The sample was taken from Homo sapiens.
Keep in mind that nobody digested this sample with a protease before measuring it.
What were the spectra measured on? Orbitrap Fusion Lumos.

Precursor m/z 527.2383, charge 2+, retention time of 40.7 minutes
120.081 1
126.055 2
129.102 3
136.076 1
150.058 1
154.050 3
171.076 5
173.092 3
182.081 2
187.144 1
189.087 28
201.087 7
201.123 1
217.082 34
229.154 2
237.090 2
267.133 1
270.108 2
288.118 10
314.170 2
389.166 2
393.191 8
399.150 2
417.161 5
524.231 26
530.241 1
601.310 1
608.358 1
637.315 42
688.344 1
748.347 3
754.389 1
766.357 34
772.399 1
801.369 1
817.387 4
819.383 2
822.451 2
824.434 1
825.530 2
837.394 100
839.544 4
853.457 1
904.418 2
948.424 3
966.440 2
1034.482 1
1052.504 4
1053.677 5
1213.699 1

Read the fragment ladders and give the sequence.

Precursor m/z = 527.2383, charge = 2+, neutral mass = 1052.462 Da.

Start at 19.018 (water plus a proton) and follow the y series from the C-terminus:
y1 150.058: +131.040 = M
y2 237.090: +87.032 = S
y3 393.191: +156.101 = R
y4 524.231: +131.040 = M
y5 637.315: +113.084 = L/I
y6 766.357: +129.042 = E
y7 837.394: +71.037 = A
y8 966.440: +129.046 = E
Taking the last y ion from MH+ leaves 87.03 = S

b ladder (N-terminus first), start = proton (1.007):
b2 217.082: +216.075 = a mass that would fit C + L/I, or D + T, or E + S
b3 288.118: +71.036 = A
b4 417.161: +129.043 = E
b5 530.241: +113.080 = L/I
b7 817.387: +287.146 = a mass that would fit M + R, or T + W
b8 904.418: +87.031 = S
What is left from the last b ion to MH+ less water: 131.04 = M

The peptide SEAELMRSM is the match, with a theoretical mass of 1052.463 Da. These steps cannot tell L from I.

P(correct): 0.99
Marked peaks: 150.06 y1, 173.09 EA-CO internal, 189.09 a2, 201.09 EA internal, 217.08 b2, 237.09 y2, 270.11 b3-H2O, 288.12 b3, 314.17 AEL internal, 389.17 a4, 393.19 y3, 399.15 b4-H2O, 417.16 b4, 524.23 y4, 530.24 b5, 637.32 y5, 748.35 y6-H2O, 766.36 y6, 817.39 b7, 819.38 y7-H2O, 837.39 y7, 904.42 b8, 948.42 y8-H2O, 966.44 y8